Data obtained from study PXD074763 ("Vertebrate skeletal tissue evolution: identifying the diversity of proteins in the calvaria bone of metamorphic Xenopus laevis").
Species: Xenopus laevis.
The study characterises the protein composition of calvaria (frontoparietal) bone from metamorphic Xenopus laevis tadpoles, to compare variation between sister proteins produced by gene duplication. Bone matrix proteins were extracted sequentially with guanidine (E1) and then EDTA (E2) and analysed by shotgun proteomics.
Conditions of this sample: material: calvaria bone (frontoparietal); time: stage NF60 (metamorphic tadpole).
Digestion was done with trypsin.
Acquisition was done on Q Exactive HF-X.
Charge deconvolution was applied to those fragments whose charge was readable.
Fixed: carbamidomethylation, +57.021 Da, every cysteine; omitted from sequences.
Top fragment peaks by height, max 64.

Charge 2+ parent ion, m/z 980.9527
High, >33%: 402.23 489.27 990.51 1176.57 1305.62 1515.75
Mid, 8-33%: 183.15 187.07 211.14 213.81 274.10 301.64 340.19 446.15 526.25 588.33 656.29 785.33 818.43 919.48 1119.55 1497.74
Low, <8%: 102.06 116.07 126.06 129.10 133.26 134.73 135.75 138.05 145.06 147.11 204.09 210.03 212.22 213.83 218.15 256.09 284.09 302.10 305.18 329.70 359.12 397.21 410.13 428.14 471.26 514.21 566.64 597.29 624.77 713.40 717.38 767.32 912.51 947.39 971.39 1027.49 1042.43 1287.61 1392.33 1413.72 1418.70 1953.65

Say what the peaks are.
102.06 imm. E; 129.10 y1-H2O; 145.06 b2; 147.11 y1; 183.15 internal-PL-CO; 187.07 internal-GE; 211.14 internal-PL; 218.15 y2; 256.09 b3-H2O; 274.10 b3; 284.09 internal-EGD-H2O; 302.10 internal-EGD; 305.18 y3; 340.19 internal-PLE; 359.12 internal-GEGD; 397.21 internal-PLEG; 402.23 y4; 428.14 b5-H2O; 446.15 b5; 471.26 y5-H2O; 489.27 y5; 526.25 internal-PLEGE; 588.33 y6; 597.29 internal-PLEGEA; 656.29 b7; 717.38 y7; 767.32 b8-H2O; 785.33 b8; 818.43 y8; 919.48 y9; 971.39 b10; 990.51 y10; 1042.43 b11; 1119.55 y11; 1176.57 y12; 1287.61 y13-H2O; 1305.62 y13; 1418.70 y14; 1497.74 y15-H2O; 1515.75 y15

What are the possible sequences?
SGEGDPLEGEATTEVSPSAK, confident, 99%